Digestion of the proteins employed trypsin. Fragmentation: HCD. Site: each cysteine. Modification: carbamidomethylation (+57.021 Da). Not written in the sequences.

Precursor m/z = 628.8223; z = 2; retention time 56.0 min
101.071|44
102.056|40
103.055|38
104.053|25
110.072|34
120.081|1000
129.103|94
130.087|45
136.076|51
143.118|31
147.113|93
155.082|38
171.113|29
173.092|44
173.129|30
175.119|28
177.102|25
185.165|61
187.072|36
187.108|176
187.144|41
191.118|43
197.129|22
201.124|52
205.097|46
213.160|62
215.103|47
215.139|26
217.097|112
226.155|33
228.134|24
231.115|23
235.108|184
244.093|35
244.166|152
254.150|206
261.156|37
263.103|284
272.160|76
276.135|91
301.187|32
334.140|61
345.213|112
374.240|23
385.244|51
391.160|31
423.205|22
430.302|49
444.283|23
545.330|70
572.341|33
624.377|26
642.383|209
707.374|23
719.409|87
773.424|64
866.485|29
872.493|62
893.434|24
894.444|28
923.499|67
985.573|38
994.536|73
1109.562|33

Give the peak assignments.
101.071 [immonium Q]; 120.081 [immonium F]; 129.103 [y_1-H2O]; 130.087 [y_1-NH3]; 147.113 [y_1]; 173.129 [int(VT-CO)]; 177.102 [int(GF-CO)]; 187.072 [int(DA)]; 201.124 [int(VT)]; 205.097 [int(GF)]; 226.155 [y_2-H2O]; 228.134 [int(QV)]; 235.108 [a_2]; 244.093 [int(DAG)]; 244.166 [y_2]; 263.103 [b_2]; 276.135 [int(FQ)]; 334.140 [b_3]; 345.213 [y_3]; 391.160 [b_4]; 423.205 [int(FFQ)]; 444.283 [y_4]; 572.341 [y_5]; 719.409 [y_6]; 866.485 [y_7]; 923.499 [y_8]; 994.536 [y_9]; 1109.562 [y_10]

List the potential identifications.
FDAGFFQVTPK
Certainty: very high

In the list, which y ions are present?
y1, y2, y3, y4, y5, y6, y7, y8, y9 and y10.

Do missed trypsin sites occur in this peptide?
It has none.

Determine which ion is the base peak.
The peak at m/z 120.081 is the ion immonium F, which here means the immonium ion of phenylalanine.

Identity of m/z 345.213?
The ion at m/z 345.213 is y_3, corresponding to the last 3 residues (TPK), charge 1+.